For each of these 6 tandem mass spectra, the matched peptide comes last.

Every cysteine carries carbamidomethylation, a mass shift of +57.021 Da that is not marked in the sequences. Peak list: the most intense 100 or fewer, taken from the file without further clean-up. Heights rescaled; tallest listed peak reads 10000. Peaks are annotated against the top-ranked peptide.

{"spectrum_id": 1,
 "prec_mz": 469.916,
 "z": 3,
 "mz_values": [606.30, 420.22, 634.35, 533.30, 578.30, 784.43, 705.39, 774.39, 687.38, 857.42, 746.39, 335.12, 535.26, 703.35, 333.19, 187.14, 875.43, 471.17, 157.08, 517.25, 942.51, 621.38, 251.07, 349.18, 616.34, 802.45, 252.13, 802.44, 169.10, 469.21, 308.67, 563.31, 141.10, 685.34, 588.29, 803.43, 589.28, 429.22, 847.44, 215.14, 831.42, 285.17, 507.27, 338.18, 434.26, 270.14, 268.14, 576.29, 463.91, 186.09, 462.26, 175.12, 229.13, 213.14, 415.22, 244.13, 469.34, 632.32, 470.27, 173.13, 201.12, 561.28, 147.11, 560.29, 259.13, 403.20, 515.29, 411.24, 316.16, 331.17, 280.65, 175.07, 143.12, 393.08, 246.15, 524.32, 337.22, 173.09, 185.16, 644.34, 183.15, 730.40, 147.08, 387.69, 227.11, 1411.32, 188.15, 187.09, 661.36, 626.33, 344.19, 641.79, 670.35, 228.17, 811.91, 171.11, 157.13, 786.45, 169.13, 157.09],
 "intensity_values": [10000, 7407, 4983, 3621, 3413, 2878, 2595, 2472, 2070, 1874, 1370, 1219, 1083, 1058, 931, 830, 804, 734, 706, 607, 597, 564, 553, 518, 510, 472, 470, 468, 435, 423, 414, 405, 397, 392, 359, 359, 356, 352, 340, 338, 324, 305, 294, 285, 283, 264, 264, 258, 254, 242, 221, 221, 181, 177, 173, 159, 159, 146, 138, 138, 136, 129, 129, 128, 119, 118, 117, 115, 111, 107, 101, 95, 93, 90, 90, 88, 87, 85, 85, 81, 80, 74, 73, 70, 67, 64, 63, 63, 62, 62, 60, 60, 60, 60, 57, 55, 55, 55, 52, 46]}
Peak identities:
246.15: y2
333.19: y3
420.22: y4
533.30: y5
634.35: y6
705.39: y7
802.45: y8
285.17: b2
535.26: b4
606.30: b5
703.35: b6
774.39: b7
387.69: b7^2+
875.43: b8
229.13: y2-17
316.16: y3-17
403.20: y4-17
515.29: y5-18
616.34: y6-18
308.67: y6-18^2+
687.38: y7-18
344.19: y7-18^2+
784.43: y8-18
942.51: y10-18
517.25: b4-18
259.13: b4-18^2+
588.29: b5-18
685.34: b6-18
857.42: b8-18
429.22: b8-18^2+
507.27: a4
578.30: a5
746.39: a7
847.44: a8
463.91: precursor-18^3+
141.10: internal-AP-28
147.08: internal-SS-28
169.10: internal-AP
173.09: internal-AT
173.13: internal-LS-28
175.07: internal-SS
187.14: internal-TL-28
201.12: internal-LS
215.14: internal-TL
252.13: internal-PAT-18
270.14: internal-PAT
331.17: internal-SSR
188.15: internal-TL-28 isotope
Best candidate: QRYSAPATLSSRA
Confidence in the match: 99%
Other candidates: none close
Organism: Homo sapiens

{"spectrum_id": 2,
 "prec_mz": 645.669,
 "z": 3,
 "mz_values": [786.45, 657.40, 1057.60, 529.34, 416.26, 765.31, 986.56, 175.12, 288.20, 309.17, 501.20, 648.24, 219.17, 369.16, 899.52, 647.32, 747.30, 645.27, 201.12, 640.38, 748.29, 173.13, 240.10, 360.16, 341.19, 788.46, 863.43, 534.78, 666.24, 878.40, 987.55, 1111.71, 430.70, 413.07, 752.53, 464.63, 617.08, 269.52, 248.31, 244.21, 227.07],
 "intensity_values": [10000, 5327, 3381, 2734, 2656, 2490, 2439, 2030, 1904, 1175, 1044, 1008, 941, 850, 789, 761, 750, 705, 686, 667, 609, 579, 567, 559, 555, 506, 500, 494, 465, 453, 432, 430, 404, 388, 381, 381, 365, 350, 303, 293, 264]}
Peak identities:
175.12: y1
288.20: y2
416.26: y3
529.34: y4
657.40: y5
786.45: y6
986.56: y8
1057.60: y9
666.24: b5
765.31: b6
878.40: b7
640.38: y5-17
501.20: b4-18
648.24: b5-18
747.30: b6-18
173.13: internal-SL-28
201.12: internal-SL
Best candidate: EELM(ox)M(ox)VLASLEQLQIR
Confidence in the match: 99%
Other candidates: none close
Organism: Homo sapiens

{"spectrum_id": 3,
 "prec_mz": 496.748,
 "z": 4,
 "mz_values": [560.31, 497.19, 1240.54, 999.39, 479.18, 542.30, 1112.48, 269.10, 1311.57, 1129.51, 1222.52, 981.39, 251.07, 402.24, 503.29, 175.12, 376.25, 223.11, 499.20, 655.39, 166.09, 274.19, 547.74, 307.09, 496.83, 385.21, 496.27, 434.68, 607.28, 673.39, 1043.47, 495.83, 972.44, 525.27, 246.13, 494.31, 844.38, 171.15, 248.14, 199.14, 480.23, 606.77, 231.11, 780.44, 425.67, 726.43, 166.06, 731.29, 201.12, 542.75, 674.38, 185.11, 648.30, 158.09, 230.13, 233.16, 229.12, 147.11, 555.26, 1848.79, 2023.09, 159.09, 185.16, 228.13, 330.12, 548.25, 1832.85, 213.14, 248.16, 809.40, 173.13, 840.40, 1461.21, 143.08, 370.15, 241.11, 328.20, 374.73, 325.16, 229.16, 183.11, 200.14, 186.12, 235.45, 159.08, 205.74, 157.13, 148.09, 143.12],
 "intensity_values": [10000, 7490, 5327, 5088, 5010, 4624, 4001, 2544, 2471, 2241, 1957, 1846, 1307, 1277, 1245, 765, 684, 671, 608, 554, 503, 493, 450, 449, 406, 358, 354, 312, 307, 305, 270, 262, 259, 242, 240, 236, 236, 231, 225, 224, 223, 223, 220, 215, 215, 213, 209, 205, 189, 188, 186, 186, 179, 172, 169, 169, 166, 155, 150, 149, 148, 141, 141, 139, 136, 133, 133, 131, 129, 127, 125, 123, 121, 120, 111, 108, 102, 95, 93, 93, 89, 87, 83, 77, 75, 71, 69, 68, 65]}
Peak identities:
175.12: y1
274.19: y2
402.24: y3
503.29: y4
560.31: y5
673.39: y6
269.10: b2
370.15: b3
999.39: b8
1112.48: b9
1240.54: b10
1311.57: b11
158.09: y1-17
385.21: y3-17
542.30: y5-18
655.39: y6-18
328.20: y6-18^2+
726.43: y7-18
981.39: b8-18
547.74: b9-18^2+
1222.52: b10-18
241.11: a2
159.08: internal-GT
200.14: internal-QV-28
228.13: internal-QV
Best candidate: MHTTFEHDIQALGTQVR
Confidence in the match: 99%
Other candidates: none close
Organism: Homo sapiens

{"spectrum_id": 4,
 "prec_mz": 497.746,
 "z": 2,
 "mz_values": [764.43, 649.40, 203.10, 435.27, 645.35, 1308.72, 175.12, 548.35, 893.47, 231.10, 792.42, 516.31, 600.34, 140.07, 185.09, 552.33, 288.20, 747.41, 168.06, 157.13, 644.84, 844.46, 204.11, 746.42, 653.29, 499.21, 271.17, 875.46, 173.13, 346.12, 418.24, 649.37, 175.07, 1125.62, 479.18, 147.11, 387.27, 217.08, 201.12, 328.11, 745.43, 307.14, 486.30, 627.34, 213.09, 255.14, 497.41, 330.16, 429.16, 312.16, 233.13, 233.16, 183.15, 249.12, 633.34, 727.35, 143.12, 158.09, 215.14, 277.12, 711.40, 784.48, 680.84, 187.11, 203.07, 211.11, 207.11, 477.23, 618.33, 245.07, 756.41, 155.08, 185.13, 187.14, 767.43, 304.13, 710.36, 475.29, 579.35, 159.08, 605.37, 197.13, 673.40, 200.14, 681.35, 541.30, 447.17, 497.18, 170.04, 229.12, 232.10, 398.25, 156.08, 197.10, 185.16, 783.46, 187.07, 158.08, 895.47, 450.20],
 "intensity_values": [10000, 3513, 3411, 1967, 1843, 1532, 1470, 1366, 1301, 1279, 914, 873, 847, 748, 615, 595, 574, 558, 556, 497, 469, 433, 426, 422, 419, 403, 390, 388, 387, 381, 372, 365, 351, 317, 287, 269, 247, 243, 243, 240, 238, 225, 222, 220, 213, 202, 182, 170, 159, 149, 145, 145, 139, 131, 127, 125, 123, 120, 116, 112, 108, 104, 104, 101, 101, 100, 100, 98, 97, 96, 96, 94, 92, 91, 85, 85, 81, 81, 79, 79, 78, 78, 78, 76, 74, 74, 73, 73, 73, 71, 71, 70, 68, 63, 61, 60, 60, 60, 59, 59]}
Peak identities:
175.12: y1
387.27: y3
516.31: y4
645.35: y5
187.07: b2
479.18: b4
158.09: y1-17
627.34: y5-18
159.08: a2
Best candidate: DAYEEIVR
Confidence in the match: 85%
Other candidates: DAYEEVIR (confidence 5%)
These differ by one swap of neighbours.
Organism: Homo sapiens

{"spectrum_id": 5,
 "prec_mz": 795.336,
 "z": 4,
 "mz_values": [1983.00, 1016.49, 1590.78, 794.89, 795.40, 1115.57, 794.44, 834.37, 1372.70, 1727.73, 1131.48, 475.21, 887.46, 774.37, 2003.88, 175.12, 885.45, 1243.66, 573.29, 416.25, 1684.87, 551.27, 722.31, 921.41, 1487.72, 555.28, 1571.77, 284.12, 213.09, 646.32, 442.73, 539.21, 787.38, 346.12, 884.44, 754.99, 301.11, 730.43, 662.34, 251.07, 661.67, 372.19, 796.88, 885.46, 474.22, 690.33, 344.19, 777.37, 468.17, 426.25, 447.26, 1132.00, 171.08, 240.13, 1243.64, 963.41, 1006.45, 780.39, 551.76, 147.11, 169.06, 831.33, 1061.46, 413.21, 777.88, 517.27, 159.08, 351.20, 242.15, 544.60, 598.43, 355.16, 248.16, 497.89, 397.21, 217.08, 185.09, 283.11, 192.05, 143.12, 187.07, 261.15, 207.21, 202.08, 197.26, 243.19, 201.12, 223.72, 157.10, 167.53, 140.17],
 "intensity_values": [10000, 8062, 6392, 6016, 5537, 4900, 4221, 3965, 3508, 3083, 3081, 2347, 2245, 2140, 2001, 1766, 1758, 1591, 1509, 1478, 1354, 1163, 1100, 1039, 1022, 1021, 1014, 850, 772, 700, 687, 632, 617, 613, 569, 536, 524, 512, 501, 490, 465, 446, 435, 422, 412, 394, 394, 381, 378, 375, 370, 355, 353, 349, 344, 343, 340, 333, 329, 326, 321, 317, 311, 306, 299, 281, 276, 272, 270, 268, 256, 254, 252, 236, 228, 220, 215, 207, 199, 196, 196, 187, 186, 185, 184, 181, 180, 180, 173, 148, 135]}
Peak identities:
147.11: y1
248.16: y2
416.25: y4
690.33: y6
777.37: y7
834.37: y8
963.41: y9
774.37: y15^2+
159.08: b2
1131.48: y11-18
Best candidate: ASCYNSALGCCSDGKTPSLDAEGSNCPATK
Confidence in the match: 90%
Other candidates: none close
Organism: Homo sapiens

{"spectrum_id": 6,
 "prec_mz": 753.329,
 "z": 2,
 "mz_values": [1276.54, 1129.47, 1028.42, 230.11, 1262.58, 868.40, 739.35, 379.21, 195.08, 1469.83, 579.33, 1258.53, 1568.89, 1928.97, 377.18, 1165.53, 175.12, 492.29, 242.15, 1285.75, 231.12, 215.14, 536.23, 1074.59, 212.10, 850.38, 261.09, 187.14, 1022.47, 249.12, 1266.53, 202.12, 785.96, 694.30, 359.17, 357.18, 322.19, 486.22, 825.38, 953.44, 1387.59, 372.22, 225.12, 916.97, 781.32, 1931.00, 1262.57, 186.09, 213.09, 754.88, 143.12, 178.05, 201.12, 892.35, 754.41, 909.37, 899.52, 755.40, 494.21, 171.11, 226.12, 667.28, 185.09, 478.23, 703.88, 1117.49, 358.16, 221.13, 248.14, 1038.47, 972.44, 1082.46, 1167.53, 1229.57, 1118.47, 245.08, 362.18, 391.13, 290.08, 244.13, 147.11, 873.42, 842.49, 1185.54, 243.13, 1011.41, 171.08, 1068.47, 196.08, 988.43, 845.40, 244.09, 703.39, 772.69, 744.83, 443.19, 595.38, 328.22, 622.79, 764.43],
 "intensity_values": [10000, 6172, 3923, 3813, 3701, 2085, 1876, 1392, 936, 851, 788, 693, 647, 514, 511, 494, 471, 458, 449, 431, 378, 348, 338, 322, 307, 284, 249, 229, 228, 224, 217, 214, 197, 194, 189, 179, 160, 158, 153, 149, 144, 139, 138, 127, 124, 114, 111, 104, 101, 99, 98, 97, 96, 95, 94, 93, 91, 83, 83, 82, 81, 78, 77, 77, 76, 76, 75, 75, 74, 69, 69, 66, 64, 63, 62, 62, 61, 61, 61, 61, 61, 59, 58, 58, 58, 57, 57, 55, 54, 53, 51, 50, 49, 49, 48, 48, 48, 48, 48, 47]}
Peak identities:
175.12: y1
322.19: y2
379.21: y3
492.29: y4
579.33: y5
739.35: y6
868.40: y7
1028.42: y8
1129.47: y9
1276.54: y10
230.11: b2
377.18: b3
478.23: b4
362.18: y3-17
850.38: y7-18
1011.41: y8-17
1258.53: y10-18
212.10: b2-18
213.09: b2-17
359.17: b3-18
202.12: a2
143.12: internal-IG-28
171.11: internal-IG
201.12: internal-SI
221.13: internal-FT-28
249.12: internal-FT
290.08: internal-CE
231.12: b2 isotope
Best candidate: TQFTCECSIGFR
Confidence in the match: 99%
Other candidates: none close
Organism: Homo sapiens

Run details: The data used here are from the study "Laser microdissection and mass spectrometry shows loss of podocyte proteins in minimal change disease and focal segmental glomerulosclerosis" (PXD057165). The sample was obtained from Homo sapiens. Digestion of the proteins employed trypsin. The mass spectrometer used for acquisition was Q Exactive.